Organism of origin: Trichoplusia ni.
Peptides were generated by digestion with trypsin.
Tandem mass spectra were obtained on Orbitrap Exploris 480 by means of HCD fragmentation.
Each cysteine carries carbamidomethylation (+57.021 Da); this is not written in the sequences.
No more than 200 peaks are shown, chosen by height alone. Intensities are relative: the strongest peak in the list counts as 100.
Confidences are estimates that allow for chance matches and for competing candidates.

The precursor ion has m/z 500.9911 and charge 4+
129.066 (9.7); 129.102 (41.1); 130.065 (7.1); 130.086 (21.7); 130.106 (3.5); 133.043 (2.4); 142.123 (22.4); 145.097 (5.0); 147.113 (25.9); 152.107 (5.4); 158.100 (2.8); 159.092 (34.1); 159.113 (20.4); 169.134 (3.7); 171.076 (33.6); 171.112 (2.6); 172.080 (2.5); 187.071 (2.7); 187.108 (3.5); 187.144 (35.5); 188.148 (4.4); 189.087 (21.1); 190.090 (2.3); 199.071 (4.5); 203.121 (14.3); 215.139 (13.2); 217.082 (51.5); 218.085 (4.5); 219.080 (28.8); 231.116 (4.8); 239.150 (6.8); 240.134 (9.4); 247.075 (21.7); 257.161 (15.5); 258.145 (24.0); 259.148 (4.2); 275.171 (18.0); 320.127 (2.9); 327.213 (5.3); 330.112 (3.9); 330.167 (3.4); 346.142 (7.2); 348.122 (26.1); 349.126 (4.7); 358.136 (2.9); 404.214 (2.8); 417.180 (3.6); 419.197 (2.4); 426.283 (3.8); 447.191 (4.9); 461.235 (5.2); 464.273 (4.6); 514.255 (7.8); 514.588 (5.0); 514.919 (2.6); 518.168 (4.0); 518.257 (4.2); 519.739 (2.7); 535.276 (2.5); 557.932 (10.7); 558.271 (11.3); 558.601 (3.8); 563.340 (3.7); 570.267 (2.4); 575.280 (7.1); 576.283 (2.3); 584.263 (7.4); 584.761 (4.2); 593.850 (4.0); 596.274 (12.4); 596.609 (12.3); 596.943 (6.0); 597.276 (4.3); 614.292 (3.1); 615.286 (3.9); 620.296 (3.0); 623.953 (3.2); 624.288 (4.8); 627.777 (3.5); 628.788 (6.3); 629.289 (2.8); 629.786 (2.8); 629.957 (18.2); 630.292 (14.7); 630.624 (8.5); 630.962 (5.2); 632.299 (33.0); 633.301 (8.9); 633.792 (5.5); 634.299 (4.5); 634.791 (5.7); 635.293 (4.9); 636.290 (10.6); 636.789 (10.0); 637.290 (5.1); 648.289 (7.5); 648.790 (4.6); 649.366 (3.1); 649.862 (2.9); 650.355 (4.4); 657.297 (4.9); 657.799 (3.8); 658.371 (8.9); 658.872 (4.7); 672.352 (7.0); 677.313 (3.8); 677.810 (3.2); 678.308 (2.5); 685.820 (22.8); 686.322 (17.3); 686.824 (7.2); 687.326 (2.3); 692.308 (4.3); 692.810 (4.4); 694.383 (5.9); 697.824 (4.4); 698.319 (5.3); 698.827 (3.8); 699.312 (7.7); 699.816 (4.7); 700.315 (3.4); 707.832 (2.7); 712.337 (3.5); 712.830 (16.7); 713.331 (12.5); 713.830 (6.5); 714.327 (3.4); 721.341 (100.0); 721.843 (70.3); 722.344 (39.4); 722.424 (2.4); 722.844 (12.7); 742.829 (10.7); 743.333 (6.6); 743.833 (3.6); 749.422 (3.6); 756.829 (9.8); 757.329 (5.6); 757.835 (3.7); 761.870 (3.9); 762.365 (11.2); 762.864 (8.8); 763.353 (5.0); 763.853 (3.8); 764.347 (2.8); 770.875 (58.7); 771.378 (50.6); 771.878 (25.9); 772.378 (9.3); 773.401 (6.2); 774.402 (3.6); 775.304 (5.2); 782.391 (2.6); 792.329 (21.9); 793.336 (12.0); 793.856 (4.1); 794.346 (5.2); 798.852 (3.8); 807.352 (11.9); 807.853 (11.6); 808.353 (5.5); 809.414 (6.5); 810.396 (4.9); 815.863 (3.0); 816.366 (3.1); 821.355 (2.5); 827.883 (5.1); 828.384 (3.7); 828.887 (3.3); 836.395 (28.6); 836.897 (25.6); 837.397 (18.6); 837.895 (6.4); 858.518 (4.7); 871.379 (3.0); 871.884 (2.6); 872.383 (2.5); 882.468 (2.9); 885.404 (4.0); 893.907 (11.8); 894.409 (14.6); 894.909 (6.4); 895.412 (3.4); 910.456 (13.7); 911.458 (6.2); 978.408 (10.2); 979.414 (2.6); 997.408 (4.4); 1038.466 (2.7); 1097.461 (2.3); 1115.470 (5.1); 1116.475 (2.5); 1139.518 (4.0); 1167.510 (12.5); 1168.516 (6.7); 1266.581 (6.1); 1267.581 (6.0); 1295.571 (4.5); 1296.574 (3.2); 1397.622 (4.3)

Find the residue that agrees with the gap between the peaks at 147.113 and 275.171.
Spacing 128.058 -> glutamine (Q), residue mass 128.059.

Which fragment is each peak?
y1 147.113, y2 275.171, y3 404.214, y4 461.235, y5 518.257, y6 575.280, y7 632.299, y8 792.329, y9 978.408, y10 1115.470, y11^2+ 636.290, y12^2+ 685.820, y13^2+ 721.341, y14^3+ 514.255, y15^2+ 836.395, y15^3+ 557.932, y16^2+ 893.907, y16^3+ 596.274, y17^3+ 629.957, b2 215.139, b3 330.167, y1-18 129.102, y1-17 130.086, y2-18 257.161, y2-17 258.145, y7-18 614.292, y8-17 775.304, y10-18 1097.461, y11-17^2+ 627.777, y12-17^2+ 677.313, y13-18^2+ 712.337, y13-17^2+ 712.830, y14-17^2+ 762.365, y15-17^2+ 827.883, a2 187.144, internal VA 171.112, internal GE 187.071, internal TD-28 189.087, internal TD-18 199.071, internal MV-28 203.121, internal TD 217.082, internal DM-28 219.080, internal MV 231.116, internal DM 247.075, internal AVR 327.213, internal TDM-18 330.112, internal DMV 346.142, internal TDM 348.122, internal DMVA 417.180, internal VAVR 426.283, internal TDMV 447.191, internal AVRH 464.273, imm(C(cam)) 133.043, imm(W) 159.092, y1-18 13C 130.106, a2 13C 188.148, internal TD-28 13C 190.090, internal TD 13C 218.085, y2-17 13C 259.148, internal TDM 13C 349.126, y14^3+ 13C 514.588, y14^3+ 13C2 514.919, y15^3+ 13C 558.271, y15^3+ 13C2 558.601, y6 13C 576.283, y16^3+ 13C 596.609, y16^3+ 13C2 596.943, y16^3+ 13C3 597.276, y17^3+ 13C 630.292, y17^3+ 13C2 630.624, y17^3+ 13C3 630.962, y7 13C 633.301, y7 13C2 634.299, y11^2+ 13C 636.789, y11^2+ 13C2 637.290, y12-17^2+ 13C 677.810, y12-17^2+ 13C2 678.308, y12^2+ 13C 686.322, y12^2+ 13C2 686.824, y12^2+ 13C3 687.326, y13-17^2+ 13C 713.331, y13-17^2+ 13C2 713.830, y13-17^2+ 13C3 714.327, y13^2+ 13C 721.843, y13^2+ 13C2 722.344, y13^2+ 13C3 722.844, y14-17^2+ 13C 762.864, y8 13C 793.336, y8 13C2 794.346, y15-17^2+ 13C 828.384, y15-17^2+ 13C2 828.887, y15^2+ 13C 836.897, y15^2+ 13C2 837.397, y15^2+ 13C3 837.895, y16^2+ 13C 894.409, y16^2+ 13C2 894.909, y16^2+ 13C3 895.412, y9 13C 979.414, y10 13C 1116.475

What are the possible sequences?
ITDMVAVRHWCGGGGEQK, secure

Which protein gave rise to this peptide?
Protein purity of essence (LOC113494523, A0A7E5VK81), residues 2285 to 2302.

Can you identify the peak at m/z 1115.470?
m/z 1115.470 = y10; the last 10 residues (HWCGGGGEQK), charge 1+.